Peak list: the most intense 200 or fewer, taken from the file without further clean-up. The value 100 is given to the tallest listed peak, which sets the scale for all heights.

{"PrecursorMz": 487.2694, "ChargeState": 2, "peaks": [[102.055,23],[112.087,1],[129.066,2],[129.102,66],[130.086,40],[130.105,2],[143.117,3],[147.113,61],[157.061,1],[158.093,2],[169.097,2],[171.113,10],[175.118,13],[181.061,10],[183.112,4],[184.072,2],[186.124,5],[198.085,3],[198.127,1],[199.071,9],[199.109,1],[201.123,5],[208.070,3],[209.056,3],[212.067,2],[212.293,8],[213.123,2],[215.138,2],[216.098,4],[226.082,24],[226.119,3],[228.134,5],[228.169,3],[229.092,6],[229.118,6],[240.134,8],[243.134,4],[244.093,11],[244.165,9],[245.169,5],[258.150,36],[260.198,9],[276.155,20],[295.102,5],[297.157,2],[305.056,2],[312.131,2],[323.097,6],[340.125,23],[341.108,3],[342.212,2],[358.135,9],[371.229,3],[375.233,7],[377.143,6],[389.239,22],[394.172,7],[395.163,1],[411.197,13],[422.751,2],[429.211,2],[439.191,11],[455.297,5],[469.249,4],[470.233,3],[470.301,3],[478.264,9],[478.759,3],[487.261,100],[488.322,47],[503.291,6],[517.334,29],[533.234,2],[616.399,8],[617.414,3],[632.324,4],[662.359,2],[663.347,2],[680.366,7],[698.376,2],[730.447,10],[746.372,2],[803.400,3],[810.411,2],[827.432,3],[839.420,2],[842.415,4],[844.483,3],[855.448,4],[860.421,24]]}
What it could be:
- ENNVKIEK 0.99
Modified residues: none
Molecular formula: C41H72N12O15
Theoretical neutral mass: 972.5240 Da
Error: +0.2 ppm
Bonds covered: 7 of 7
Protein match: Manganese-dependent inorganic pyrophosphatase (ppaC, P37487)
Position in protein: 129-136
Organism: Bacillus subtilis
Assigned peaks: 129.102 y1-H2O+; 147.113 y1+; 130.086 y1-NH3+; 517.334 y4+; 226.082 b2-H2O+; 340.125 b3-H2O+; 102.055 a1+; 389.239 y3+; 276.155 y2+; 244.093 b2+; 439.191 b4-H2O+; 730.447 y6+; 358.135 b3+; 478.264 precursor-H2O++; 616.399 y5+; 680.366 b6-H2O+; 229.092 int. NN; 455.297 int. NVKI; 243.134 int. IE; 216.098 a2+; 844.483 y7+; 341.108 b3-NH3+; 827.432 b7+; 228.169 int. VK; 371.229 y3-H2O+; 478.759 precursor-NH3++; 130.105 y1-H2O+ isotope; 422.751 y7++; 342.212 int. NVK; 698.376 b6+; 215.138 int. IE-CO

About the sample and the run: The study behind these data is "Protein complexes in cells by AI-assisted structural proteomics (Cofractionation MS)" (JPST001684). The biological material was derived from Bacillus subtilis subsp. subtilis str. 168. Proteins were digested with trypsin. The experiment used Q Exactive as its mass spectrometer.